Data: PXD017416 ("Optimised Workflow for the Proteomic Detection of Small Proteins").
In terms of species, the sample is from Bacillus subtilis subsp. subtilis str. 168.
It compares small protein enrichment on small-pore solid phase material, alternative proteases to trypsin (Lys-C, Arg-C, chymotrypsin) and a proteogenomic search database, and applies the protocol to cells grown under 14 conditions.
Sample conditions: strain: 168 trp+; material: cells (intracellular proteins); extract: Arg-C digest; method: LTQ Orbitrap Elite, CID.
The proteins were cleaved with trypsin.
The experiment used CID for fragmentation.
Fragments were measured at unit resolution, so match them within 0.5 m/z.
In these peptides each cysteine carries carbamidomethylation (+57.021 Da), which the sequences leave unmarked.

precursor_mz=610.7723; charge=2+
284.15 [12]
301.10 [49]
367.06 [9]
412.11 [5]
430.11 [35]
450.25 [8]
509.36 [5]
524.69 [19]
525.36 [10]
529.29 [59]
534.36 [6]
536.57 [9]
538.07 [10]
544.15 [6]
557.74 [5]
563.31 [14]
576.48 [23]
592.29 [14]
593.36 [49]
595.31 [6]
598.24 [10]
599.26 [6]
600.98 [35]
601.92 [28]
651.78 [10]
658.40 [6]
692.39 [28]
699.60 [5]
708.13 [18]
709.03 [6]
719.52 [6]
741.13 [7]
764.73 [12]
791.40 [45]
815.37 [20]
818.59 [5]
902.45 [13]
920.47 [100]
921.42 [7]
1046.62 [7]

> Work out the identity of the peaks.
b2-NH3	284.15
b2	301.10
b3-H2O	412.11
b3	430.11
y3	450.25
b4	529.29
y4	563.31
b5	658.40
y5	692.39
y6	791.40
y7-H2O	902.45
y7	920.47
y7 M+1	921.42
b8	1046.62

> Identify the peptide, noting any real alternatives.
- YHEVELCDR, 99%

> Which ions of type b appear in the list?
b2, b3, b4, b5 and b8.

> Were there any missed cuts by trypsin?
The peptide contains none.

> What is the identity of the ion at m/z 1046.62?
The peak at m/z 1046.62 is assigned to b8, which represents the first 8 residues (YHEVELCD), charge 1+.

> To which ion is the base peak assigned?
m/z 920.47 is assigned as y7, that is, the last 7 residues (EVELCDR), charge 1+.